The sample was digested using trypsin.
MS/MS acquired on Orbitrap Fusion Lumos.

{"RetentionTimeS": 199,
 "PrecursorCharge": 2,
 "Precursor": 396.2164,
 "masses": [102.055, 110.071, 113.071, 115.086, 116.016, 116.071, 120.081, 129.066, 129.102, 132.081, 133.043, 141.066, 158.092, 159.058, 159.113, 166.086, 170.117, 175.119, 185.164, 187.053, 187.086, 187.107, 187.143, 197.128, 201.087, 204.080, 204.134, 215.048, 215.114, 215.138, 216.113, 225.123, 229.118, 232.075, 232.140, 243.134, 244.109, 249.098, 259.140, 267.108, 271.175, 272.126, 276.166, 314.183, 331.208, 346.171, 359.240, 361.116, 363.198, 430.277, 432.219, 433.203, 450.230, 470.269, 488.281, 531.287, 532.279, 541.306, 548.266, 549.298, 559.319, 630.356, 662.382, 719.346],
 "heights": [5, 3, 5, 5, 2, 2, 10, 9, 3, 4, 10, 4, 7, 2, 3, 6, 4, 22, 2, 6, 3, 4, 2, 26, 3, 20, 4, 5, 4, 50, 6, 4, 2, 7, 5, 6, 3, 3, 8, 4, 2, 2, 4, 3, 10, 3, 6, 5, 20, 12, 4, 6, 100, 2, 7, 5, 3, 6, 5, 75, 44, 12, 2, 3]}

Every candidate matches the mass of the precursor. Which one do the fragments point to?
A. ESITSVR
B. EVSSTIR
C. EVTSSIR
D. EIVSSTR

Choose D, EIVSSTR.

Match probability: 99%
Identified fragments: 450.230 y4, 549.298 y5, 215.138 a2, 175.119 y1, 363.198 y3, 259.140 y2-NH3, 158.092 y1-NH3, 243.134 b2, 433.203 y4-NH3, 531.287 y5-H2O, 102.055 a1, 432.219 y4-H2O, 276.166 y2, 225.123 b2-H2O, 187.107 internal VS, 159.113 internal VS-CO, 346.171 y3-NH3, 662.382 y6